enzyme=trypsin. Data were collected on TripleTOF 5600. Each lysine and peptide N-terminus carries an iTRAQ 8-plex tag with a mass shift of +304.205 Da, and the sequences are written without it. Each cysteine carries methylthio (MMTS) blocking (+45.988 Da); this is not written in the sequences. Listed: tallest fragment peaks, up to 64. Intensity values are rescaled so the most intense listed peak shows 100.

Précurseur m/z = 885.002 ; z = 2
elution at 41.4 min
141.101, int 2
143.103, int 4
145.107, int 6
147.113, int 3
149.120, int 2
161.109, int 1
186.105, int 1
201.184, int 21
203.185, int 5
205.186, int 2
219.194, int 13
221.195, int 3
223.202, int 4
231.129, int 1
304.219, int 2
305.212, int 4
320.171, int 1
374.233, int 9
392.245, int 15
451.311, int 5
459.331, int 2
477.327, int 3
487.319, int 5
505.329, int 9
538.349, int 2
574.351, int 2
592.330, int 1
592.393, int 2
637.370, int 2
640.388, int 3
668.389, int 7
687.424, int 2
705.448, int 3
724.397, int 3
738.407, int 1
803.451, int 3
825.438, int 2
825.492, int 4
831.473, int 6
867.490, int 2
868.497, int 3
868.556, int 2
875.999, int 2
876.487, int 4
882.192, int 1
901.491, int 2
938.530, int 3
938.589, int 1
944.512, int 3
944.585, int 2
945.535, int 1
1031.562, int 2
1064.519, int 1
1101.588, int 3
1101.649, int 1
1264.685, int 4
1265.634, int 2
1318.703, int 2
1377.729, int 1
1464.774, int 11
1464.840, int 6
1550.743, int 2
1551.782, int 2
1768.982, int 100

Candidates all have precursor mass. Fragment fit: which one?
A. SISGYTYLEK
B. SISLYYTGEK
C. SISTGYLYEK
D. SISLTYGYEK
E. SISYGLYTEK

SISLYYTGEK, labeled B.

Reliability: secure, 99%
Fragment ions:
  1768.982 prec
  392.245 b1
  505.329 b2
  451.311 y1
  487.319 b2-18
  305.212 tag ion
  1264.685 y8
  876.487 prec-17(2+)
  477.327 a2
  705.448 b4
  868.497 b5
  687.424 b4-18
  1318.703 b9
  574.351 b3-18
  1031.562 b6
  637.370 y3
  901.491 y5
  875.999 prec-18(2+)